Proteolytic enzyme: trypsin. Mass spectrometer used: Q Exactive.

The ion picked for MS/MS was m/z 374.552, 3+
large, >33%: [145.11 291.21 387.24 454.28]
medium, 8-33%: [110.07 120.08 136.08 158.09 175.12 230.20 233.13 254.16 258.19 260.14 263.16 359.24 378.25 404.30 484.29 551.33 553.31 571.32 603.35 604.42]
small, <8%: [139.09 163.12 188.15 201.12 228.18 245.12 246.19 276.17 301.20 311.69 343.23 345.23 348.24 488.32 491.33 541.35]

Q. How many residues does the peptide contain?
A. Peptide length = 7 residues.

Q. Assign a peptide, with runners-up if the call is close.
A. [iTRAQ4plex]-IEPSPYK[iTRAQ4plex] - high

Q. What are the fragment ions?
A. 291.21 [y1], 454.28 [y2], 551.33 [y3], 276.17 [y3^2], 258.19 [b1], 387.24 [b2], 484.29 [b3], 571.32 [b4], 553.31 [b4-H2O], 230.20 [a1], 359.24 [a2], 136.08 [imm(Y)], 145.11 [tag ion]

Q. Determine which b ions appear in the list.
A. b1, b2, b3 and b4.

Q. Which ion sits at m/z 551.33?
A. Peak m/z 551.33 -> y3: the last 3 residues (PYK), charge 1+.

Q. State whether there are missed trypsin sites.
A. Missed sites: 0.

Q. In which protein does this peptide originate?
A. Transmembrane 9 superfamily member 2 (Tm9sf2, P58021), residues 104 to 110.